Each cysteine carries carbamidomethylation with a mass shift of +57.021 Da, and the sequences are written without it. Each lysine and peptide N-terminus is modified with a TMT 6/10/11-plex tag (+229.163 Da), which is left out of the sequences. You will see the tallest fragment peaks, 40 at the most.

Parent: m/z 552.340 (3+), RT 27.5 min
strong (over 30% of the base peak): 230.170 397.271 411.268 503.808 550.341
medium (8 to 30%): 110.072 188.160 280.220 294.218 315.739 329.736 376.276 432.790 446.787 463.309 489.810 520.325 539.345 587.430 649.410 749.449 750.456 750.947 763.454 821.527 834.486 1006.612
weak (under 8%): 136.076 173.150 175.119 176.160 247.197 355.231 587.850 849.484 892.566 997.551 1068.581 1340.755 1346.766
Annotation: 376.276 -> y1, 463.309 -> y2, 550.341 -> y3, 649.410 -> y4, 763.454 -> y5, 834.486 -> y6, 997.551 -> y7, 1068.581 -> y8, 587.430 -> b1, 294.218 -> b1^2, 329.736 -> b2^2, 821.527 -> b3, 411.268 -> b3^2, 892.566 -> b4, 446.787 -> b4^2, 1006.612 -> b5, 503.808 -> b5^2, 587.850 -> b7-18^2, 136.076 -> imm Y, 230.170 -> cleaved tag
Top candidate: KAYANVSSK
Posterior probability: 90%
Mods: only the fixed ones | Matched intensity: 61% | Backbone bonds with an ion: 8 of 8 | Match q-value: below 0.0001 | Source protein: Titin (Ttn, A2ASS6) | Species: Mus musculus | Order not fixed by the main ion series: none

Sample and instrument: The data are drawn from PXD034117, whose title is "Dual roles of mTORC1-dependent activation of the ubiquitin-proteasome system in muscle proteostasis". Derived from Mus musculus. Sample conditions: material: skeletal muscle. Protease used: trypsin. These spectra were measured on Q Exactive HF.